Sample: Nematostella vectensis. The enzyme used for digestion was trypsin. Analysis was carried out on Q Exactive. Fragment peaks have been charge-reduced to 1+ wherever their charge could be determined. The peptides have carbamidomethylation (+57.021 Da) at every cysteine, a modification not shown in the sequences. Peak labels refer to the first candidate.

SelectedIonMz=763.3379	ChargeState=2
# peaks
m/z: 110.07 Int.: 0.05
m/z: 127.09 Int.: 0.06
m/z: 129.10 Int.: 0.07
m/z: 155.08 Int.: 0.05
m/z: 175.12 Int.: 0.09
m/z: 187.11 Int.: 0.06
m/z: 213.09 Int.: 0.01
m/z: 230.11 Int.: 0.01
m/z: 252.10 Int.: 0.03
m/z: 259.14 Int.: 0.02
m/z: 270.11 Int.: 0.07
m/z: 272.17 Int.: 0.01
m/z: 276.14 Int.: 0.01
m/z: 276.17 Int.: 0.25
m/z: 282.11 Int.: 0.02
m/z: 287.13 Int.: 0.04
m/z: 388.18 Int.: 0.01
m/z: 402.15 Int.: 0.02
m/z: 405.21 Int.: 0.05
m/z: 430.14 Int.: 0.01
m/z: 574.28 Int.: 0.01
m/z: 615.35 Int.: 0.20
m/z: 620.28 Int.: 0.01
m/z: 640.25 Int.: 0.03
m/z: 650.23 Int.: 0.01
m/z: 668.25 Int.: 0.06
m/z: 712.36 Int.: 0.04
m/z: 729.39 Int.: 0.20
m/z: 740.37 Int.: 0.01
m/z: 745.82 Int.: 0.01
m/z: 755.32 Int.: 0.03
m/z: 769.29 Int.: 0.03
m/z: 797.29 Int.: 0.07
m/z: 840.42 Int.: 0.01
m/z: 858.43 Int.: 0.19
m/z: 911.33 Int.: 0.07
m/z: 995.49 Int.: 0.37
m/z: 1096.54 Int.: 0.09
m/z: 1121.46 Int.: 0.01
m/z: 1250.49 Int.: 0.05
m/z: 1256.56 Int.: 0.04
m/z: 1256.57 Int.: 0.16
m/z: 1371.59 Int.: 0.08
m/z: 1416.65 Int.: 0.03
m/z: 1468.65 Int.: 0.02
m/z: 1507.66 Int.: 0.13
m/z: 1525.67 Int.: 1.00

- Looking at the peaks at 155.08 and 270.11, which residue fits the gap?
  Measured gap 115.03 versus residue mass 115.03: a match to aspartate (D).

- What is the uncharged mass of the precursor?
  The neutral mass is 1524.661 Da, from (m/z − 1.00728) × 2.

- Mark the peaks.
    110.07 imm H
  127.09 a2
  155.08 b2
  175.12 y1
  213.09 PD internal
  252.10 b3-H2O
  259.14 y2-NH3
  270.11 b3
  276.17 y2
  388.18 y3-NH3
  402.15 a4
  405.21 y3
  430.14 b4
  615.35 y5
  620.28 y10-NH3(2+)
  640.25 a6
  650.23 b6-H2O
  668.25 b6
  712.36 y6-NH3
  729.39 y6
  769.29 a7
  797.29 b7
  840.42 y7-H2O
  858.43 y7
  911.33 b8
  995.49 y8
  1096.54 y9
  1121.46 b10
  1250.49 b11
  1256.57 y10
  1371.59 y11
  1468.65 y12
  1525.67 parent

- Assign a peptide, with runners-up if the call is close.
  GPDCTHENPLETR
Posterior probability: 99%
Other candidates: none close

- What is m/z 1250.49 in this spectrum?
  Identity of m/z 1250.49: b11 - the first 11 residues (GPDCTHENPLE), charge 1+.